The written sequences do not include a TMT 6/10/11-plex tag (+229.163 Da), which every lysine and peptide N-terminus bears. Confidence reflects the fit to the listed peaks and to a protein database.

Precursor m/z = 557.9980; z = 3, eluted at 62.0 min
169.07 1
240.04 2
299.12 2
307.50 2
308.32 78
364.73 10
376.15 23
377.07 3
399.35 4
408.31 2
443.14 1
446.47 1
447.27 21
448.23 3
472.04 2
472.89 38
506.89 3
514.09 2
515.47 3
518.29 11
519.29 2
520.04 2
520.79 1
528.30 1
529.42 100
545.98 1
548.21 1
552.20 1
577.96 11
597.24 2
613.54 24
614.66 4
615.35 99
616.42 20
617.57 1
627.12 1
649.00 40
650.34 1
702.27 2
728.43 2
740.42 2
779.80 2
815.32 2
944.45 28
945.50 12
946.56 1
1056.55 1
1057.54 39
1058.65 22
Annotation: 376.15 is y1 +K; 447.27 is y2 +A; 518.29 is y3 +A; 615.35 is y4 +P; 728.43 is y5 +L; 364.73 is y5++; 702.27 is b4; 408.31 is b5++ +L; 944.45 is b6 +E; 472.89 is b6++; 577.96 is b8++ +LP; 613.54 is b9++ +A; 649.00 is b10++ +A; 399.35 is b5-H2O++; 308.32 is y4++ or b3++; 529.42 is y8++ or b7++; 1057.54 is b7 or y8; 377.07 is y1 iso1; 448.23 is y2 iso1; 519.29 is y3 iso1; 616.42 is y4 iso1; 945.50 is b6 iso1
Likeliest peptide: QWASLELPAAK, secure, 99%
Precursor error: -2.4 ppm | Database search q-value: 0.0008 | Species: Homo sapiens | Observed mass: 1670.972 Da

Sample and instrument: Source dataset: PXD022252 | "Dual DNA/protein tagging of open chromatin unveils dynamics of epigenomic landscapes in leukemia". Derived from Homo sapiens. Recorded for this sample: material: nuclear lysate; extract: streptavidin enrichment of biotin-tagged chromatin proteins. The sample was digested using trypsin. Run on LTQ Orbitrap, fragmented with CID. MS2 resolution: low (0.5 m/z tolerance).